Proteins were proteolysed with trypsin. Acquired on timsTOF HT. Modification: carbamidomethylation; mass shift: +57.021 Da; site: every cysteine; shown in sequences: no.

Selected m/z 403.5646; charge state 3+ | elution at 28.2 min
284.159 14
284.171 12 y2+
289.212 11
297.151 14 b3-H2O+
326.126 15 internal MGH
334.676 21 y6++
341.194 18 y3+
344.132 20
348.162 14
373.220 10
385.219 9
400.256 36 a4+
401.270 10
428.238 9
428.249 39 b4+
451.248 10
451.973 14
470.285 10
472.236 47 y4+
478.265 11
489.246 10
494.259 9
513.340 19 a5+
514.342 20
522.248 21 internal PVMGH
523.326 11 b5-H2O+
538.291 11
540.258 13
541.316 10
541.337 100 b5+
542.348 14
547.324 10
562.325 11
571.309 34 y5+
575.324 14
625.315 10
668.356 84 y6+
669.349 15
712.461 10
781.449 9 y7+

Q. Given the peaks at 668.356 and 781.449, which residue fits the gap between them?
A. Spacing 113.093 -> leucine or isoleucine (L/I), residue mass 113.084.

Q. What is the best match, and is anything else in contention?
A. KGEIIPVMGHK, 95%

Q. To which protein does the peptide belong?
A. 3-ketoacyl-CoA thiolase (NEF87_001314, A0ABY6HRC0), residues 213 to 223 (not unique: other genes encoding it, 1).

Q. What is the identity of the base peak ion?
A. What appears at m/z 541.337 is b5+, namely the first 5 residues (KGEII), charge 1+.

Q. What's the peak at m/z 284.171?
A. m/z 284.171 is due to y2+, that is, the last 2 residues (HK), charge 1+.